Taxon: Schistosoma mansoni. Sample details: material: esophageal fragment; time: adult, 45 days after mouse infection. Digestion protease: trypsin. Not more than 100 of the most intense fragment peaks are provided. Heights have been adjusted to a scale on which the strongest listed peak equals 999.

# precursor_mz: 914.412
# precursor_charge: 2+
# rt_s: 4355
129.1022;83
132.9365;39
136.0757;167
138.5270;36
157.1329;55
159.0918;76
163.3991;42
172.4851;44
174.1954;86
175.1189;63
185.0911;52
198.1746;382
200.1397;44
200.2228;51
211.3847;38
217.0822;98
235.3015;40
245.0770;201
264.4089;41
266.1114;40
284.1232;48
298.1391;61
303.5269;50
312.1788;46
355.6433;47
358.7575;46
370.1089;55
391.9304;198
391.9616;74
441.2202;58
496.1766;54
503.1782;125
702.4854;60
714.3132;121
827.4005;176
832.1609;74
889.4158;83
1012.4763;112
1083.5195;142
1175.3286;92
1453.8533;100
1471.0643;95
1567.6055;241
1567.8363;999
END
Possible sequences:
  [Gln->pyro-Glu]-QFEDELANALSDAEHR (99%)
Monoisotopic mass: 1826.8071 Da
Share of listed intensity explained: 17%
Backbone bonds with an ion: 8 of 15
Source protein: Structural maintenance of chromosomes protein (A0A5K4F4P2)
Species: Schistosoma mansoni
Measured neutral mass: 1826.809 Da
Peak labels: 175.1189 (y1), 312.1788 (y2), 441.2202 (y3), 503.1782 (b4), 714.3132 (y6), 827.4005 (y7), 1012.4763 (y9), 1083.5195 (y10)